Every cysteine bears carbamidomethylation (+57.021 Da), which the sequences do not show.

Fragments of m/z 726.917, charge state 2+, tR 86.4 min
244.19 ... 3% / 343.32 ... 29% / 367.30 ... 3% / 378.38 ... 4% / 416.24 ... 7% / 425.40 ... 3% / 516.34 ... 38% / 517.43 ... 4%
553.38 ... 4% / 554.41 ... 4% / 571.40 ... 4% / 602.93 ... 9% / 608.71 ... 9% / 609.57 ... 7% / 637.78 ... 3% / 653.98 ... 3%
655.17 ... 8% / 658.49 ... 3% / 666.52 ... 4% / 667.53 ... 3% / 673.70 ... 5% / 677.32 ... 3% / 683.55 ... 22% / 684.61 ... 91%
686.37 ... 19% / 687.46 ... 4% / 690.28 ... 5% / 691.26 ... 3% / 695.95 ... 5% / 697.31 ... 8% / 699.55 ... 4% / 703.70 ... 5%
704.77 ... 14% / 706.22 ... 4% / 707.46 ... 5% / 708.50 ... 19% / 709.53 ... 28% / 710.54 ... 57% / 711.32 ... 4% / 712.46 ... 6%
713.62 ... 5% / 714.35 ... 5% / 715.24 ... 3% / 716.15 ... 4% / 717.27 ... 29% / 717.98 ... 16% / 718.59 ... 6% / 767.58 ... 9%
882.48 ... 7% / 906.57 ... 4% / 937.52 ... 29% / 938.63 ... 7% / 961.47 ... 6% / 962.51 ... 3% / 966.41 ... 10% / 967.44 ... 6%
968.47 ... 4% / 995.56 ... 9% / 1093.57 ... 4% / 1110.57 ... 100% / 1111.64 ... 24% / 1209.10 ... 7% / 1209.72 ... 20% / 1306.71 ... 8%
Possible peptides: {"RFPDGIPVLDPVK": "99%"}
PTMs: none
Intensity explained: 40%
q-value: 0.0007
Source protein: ATP-dependent RNA helicase DOB1 (MTR4, P47047)
Protein positions: 800-812
Species: Saccharomyces cerevisiae
Precursor neutral mass: 1451.819 Da
Order taken from the database: R1-D4, G5-I6, P7-V8, P11-V12
Ion assignments:
343.32: y3+
516.34: b4+
517.43: b4+ 13C
553.38: y5-H2O+
554.41: y5-NH3+
571.40: y5+
686.37: b6+
687.46: b6+ 13C
717.98: p-H2O++
767.58: y7+
882.48: b8+
937.52: y9+
938.63: y9+ 13C
995.56: b9+
1093.57: b10-NH3+
1110.57: b10+
1111.64: b10+ 13C
1306.71: b12+

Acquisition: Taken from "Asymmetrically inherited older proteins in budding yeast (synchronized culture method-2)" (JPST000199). Biological source: Saccharomyces cerevisiae. Sample conditions: run type: fraction series; material: daughter cells; time: one synchronized cell cycle from virgin G1 cells; fraction: 10. The enzyme used for digestion was trypsin. Data were collected on LTQ Orbitrap. Fragment masses are of low resolution, good to about 0.5 m/z.